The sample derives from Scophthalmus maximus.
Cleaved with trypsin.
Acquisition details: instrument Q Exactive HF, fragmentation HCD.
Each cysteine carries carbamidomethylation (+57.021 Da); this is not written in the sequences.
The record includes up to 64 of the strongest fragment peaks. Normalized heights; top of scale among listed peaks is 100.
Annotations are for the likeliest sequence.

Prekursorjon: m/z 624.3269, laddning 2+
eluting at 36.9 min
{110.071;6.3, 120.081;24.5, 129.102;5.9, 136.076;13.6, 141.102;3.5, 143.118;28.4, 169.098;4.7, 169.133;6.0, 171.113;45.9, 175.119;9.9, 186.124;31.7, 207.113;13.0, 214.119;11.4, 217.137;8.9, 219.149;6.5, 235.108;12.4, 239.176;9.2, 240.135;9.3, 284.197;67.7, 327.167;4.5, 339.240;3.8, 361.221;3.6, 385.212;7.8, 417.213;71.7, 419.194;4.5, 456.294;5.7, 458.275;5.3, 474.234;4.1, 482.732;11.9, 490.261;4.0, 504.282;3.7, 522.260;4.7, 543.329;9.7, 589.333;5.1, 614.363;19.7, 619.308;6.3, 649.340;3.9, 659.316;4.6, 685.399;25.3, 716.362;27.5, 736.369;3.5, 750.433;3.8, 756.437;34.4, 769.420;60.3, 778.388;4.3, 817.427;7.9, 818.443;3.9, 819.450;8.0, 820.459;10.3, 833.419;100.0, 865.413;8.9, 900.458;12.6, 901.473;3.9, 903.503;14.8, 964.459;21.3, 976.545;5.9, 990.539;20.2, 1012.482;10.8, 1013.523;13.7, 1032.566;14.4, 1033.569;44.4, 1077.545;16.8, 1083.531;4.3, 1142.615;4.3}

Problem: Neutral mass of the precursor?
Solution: 1246.639 Da. Working: subtract the proton mass 1.00728 from the m/z, then multiply by 2.

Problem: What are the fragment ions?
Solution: 143.12 a2; 171.11 b2; 175.12 y1; 284.20 b3; 361.22 y3; 385.21 y7-CH4SO^2; 417.21 y7^2; 482.73 y8^2; 490.26 y4; 589.33 y5; 736.37 y6; 769.42 y7-CH4SO; 833.42 y7; 900.46 y8-CH4SO; 964.46 y8; 1077.55 y9

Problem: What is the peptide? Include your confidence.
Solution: AVLMPM(+15.99)VESVR
Confidence in the match: 0.99
Could also be: n/a